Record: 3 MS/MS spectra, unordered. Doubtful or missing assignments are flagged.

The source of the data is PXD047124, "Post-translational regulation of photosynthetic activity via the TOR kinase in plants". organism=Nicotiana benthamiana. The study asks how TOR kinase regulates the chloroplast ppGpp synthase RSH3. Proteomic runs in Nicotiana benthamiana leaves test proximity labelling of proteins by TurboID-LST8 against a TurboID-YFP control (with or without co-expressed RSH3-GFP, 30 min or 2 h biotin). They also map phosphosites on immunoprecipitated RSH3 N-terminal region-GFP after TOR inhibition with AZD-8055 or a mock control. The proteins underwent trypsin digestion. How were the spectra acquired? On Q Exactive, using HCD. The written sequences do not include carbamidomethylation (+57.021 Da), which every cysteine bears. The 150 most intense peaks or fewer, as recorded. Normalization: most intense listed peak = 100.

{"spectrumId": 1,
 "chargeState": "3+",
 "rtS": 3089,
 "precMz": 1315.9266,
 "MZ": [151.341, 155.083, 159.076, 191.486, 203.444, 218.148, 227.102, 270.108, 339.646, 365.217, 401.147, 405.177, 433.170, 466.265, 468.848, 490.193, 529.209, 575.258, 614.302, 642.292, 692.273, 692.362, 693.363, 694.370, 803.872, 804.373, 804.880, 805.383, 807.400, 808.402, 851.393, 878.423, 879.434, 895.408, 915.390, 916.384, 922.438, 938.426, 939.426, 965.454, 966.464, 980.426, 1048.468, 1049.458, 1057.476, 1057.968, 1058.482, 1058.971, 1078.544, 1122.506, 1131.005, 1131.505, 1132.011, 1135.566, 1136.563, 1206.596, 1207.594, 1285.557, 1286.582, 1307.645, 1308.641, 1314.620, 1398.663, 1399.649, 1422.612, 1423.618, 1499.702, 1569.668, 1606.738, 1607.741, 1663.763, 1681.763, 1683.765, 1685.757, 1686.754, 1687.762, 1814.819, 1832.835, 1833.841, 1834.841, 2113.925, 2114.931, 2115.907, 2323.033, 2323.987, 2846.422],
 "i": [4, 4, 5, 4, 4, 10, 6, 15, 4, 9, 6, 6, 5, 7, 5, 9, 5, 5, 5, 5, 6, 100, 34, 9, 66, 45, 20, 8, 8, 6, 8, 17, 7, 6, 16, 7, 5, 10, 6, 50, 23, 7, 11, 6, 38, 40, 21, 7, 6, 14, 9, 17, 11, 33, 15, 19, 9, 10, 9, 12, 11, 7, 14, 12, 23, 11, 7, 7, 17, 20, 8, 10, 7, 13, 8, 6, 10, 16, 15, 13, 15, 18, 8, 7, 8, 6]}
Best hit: YLGPFSGESPSYLTGEFPGDYGW(+15.99)DTAGLSADPETFAK, probability 65%; or YLGPFSGESPSYLTGEFP(+15.99)GDYGWDTAGLSADPETFAK, probability 5%
Positional isomers that this scan does not fully resolve.
Fragment annotation (best match): internal GP at 155.083 | internal TG at 159.076 | y2 at 218.148 | internal PE at 227.102 | internal PGD at 270.108 | y3 at 365.217 | internal PGDY at 433.170 | y4 at 466.265 | internal W(+15.99)DTA at 490.193 | y6 at 692.362 | y6 13C at 693.363 | y6 13C2 at 694.370 | y15-H2O^2+ at 803.872 | y15-H2O^2+ 13C at 804.373 | y15-H2O^2+ 13C2 at 804.880 | y15-H2O^2+ 13C3 at 805.383 | b8 at 851.393 | y8 at 878.423 | y8 13C at 879.434 | b9 at 938.426 | b9 13C at 939.426 | y9 at 965.454 | y9 13C at 966.464 | y18^2+ at 980.426 | y20-H2O^2+ at 1048.468 | y20^2+ at 1057.476 | y10 at 1078.544 | b11 at 1122.506 | y21^2+ at 1131.005 | y21^2+ 13C at 1131.505 | y21^2+ 13C2 at 1132.011 | y11 at 1135.566 | y11 13C at 1136.563 | y12 at 1206.596 | y12 13C at 1207.594 | b12 at 1285.557 | y13 at 1307.645 | y13 13C at 1308.641 | b13 at 1398.663 | b14 at 1499.702 | y15-H2O at 1606.738 | y15-NH3 at 1607.741 | y16-H2O at 1663.763 | y16 at 1681.763 | b16 at 1685.757 | b16 13C at 1686.754 | b16 13C2 at 1687.762 | b17-H2O at 1814.819 | b17 at 1832.835 | b17 13C at 1833.841 | b17 13C2 at 1834.841 | y20 at 2113.925 | y20 13C at 2114.931

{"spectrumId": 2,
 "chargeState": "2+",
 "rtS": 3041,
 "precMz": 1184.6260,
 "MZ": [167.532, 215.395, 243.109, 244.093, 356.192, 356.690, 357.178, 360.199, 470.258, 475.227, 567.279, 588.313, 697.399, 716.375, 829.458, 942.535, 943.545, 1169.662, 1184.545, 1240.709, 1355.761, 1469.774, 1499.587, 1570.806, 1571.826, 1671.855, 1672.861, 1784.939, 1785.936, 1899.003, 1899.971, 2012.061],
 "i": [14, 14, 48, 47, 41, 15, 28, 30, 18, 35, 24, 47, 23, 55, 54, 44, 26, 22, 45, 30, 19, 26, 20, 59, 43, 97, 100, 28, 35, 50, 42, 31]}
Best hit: NQ(+0.98)ILNLTTDNANILLQIDNAR, probability 50%; or N(+0.98)QILNLTTDNANILLQIDNAR, probability 40%
Positional isomers that this scan does not fully resolve.
Fragment annotation (best match): b2 at 244.093 | b3 at 357.178 | y3 at 360.199 | b4 at 470.258 | y4 at 475.227 | b5-NH3 at 567.279 | y5 at 588.313 | b6 at 697.399 | y6 at 716.375 | y7 at 829.458 | y8 at 942.535 | y8 13C at 943.545 | y10 at 1169.662 | y11 at 1240.709 | y13 at 1469.774 | y14 at 1570.806 | y15 at 1671.855 | y15 13C at 1672.861 | y16 at 1784.939 | y16 13C at 1785.936 | y17 at 1899.003 | y18 at 2012.061

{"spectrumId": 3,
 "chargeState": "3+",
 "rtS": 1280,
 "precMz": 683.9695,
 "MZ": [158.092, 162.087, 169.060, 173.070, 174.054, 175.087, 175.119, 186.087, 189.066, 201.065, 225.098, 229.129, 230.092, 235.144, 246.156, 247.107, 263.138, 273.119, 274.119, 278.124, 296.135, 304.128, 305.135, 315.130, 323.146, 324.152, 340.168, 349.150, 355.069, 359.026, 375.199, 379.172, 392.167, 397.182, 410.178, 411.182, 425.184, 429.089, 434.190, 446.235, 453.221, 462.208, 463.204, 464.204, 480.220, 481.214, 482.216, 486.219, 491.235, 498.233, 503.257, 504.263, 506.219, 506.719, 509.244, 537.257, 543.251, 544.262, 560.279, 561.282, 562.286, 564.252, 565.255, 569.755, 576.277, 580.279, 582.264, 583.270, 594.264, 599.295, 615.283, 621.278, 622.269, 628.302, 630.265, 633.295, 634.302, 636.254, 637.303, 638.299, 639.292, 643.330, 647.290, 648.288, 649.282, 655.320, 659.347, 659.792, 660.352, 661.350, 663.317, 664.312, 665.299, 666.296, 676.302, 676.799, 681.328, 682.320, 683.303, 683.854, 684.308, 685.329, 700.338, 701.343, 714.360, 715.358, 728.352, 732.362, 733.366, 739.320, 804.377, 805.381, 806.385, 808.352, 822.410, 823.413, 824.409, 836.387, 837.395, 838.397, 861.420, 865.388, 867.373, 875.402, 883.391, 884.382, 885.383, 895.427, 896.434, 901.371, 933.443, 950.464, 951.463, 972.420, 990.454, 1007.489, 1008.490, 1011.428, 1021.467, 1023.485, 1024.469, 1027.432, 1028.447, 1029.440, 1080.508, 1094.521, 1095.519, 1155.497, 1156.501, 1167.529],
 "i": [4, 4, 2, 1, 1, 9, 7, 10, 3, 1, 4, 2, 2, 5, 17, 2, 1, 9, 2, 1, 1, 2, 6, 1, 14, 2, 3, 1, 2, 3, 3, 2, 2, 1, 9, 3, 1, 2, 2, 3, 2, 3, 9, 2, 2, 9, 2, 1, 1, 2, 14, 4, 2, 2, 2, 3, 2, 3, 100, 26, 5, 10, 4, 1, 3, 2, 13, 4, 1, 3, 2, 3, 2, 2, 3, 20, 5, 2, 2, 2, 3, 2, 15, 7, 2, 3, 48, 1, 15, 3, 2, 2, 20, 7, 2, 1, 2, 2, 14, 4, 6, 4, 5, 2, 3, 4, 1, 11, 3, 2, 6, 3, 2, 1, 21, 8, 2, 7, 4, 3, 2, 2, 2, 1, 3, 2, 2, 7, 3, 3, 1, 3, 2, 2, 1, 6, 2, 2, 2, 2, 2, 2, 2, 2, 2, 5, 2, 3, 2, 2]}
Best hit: no confident match